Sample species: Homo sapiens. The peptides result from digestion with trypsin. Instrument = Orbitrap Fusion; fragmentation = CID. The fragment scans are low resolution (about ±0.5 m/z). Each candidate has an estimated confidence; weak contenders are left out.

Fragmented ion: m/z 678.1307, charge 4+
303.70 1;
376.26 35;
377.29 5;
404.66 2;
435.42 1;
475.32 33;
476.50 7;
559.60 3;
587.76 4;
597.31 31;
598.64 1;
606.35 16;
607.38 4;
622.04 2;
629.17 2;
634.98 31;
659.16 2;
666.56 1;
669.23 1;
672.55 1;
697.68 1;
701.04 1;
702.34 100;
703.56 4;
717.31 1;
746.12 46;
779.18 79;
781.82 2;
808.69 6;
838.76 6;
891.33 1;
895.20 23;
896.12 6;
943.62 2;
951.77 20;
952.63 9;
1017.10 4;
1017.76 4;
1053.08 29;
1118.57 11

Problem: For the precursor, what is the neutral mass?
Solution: Subtract 1.00728 from the m/z and multiply the result by 4: 2708.494 Da.

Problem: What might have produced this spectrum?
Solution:
- [+229.1629]-IRQELPFM[+15.9949]ATENIIMAMVK[+229.1629], 99%

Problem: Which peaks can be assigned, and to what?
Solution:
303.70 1 none;
376.26 35 y1;
377.29 5 y1+i;
404.66 2 none;
435.42 1 none;
475.32 33 y2;
476.50 7 y2+i;
559.60 3 none;
587.76 4 none;
597.31 31 none;
598.64 1 none;
606.35 16 y3;
607.38 4 y3+i;
622.04 2 none;
629.17 2 none;
634.98 31 none;
659.16 2 none;
666.56 1 none;
669.23 1 none;
672.55 1 none;
697.68 1 none;
701.04 1 none;
702.34 100 none;
703.56 4 none;
717.31 1 none;
746.12 46 none;
779.18 79 none;
781.82 2 none;
808.69 6 y5;
838.76 6 b12²⁺;
891.33 1 none;
895.20 23 b13²⁺;
896.12 6 none;
943.62 2 none;
951.77 20 b14²⁺;
952.63 9 none;
1017.10 4 b15²⁺;
1017.76 4 none;
1053.08 29 none;
1118.57 11 b17²⁺

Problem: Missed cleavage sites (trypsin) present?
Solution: 1; cleavage was missed after R2.

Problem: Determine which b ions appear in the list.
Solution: b12, b13, b14, b15 and b17.

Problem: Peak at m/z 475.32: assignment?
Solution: m/z 475.32 is y2: the last 2 residues (VK), charge 1+.

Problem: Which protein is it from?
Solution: Adenylosuccinate lyase (ADSL, P30566), residues 373 to 391.